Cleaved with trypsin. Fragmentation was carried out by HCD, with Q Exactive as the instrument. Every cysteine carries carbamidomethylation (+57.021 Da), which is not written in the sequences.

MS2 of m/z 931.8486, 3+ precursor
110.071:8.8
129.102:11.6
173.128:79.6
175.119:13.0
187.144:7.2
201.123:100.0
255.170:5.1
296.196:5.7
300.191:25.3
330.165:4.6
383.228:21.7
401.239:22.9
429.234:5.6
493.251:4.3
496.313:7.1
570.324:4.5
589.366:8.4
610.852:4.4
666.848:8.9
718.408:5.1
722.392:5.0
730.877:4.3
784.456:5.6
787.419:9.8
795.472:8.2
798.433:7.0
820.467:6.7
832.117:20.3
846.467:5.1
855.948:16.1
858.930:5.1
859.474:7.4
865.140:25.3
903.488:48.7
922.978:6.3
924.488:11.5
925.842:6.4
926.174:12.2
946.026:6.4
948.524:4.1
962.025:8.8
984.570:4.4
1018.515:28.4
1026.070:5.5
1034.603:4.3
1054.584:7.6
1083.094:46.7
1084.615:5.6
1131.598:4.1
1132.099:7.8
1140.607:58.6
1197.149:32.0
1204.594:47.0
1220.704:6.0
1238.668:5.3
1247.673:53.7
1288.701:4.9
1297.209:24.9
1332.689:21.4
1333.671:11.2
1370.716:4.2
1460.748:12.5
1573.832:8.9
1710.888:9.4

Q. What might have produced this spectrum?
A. SIVTLDGGKLVHLQKWDGQETTLVR
Certainty: confident, 99%
Alternatives: none in contention

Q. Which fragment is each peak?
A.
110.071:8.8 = immonium H
129.102:11.6 = none
173.128:79.6 = a2
175.119:13.0 = y1
187.144:7.2 = none
201.123:100.0 = b2
255.170:5.1 = none
296.196:5.7 = none
300.191:25.3 = b3
330.165:4.6 = internal TLD
383.228:21.7 = b4-18
401.239:22.9 = b4
429.234:5.6 = internal VTLD
493.251:4.3 = none
496.313:7.1 = b5-18
570.324:4.5 = none
589.366:8.4 = y5
610.852:4.4 = b12(2+)
666.848:8.9 = y11(2+)
718.408:5.1 = y6
722.392:5.0 = none
730.877:4.3 = y12(2+)
784.456:5.6 = none
787.419:9.8 = y13(2+)
795.472:8.2 = b15(2+)
798.433:7.0 = none
820.467:6.7 = none
832.117:20.3 = y22(3+)
846.467:5.1 = y7
855.948:16.1 = y14(2+)
858.930:5.1 = none
859.474:7.4 = none
865.140:25.3 = y23(3+)
903.488:48.7 = y8
922.978:6.3 = none
924.488:11.5 = none
925.842:6.4 = parent-18(3+)
926.174:12.2 = parent-17(3+)
946.026:6.4 = b17(2+)
948.524:4.1 = none
962.025:8.8 = y16(2+)
984.570:4.4 = b10
1018.515:28.4 = y9
1026.070:5.5 = y17(2+)
1034.603:4.3 = none
1054.584:7.6 = y18(2+)
1083.094:46.7 = y19(2+)
1084.615:5.6 = none
1131.598:4.1 = y20-18(2+)
1132.099:7.8 = y20-17(2+)
1140.607:58.6 = y20(2+)
1197.149:32.0 = y21(2+)
1204.594:47.0 = y10
1220.704:6.0 = b12
1238.668:5.3 = y22-18(2+)
1247.673:53.7 = y22(2+)
1288.701:4.9 = y23-17(2+)
1297.209:24.9 = y23(2+)
1332.689:21.4 = y11
1333.671:11.2 = none
1370.716:4.2 = none
1460.748:12.5 = y12
1573.832:8.9 = y13
1710.888:9.4 = y14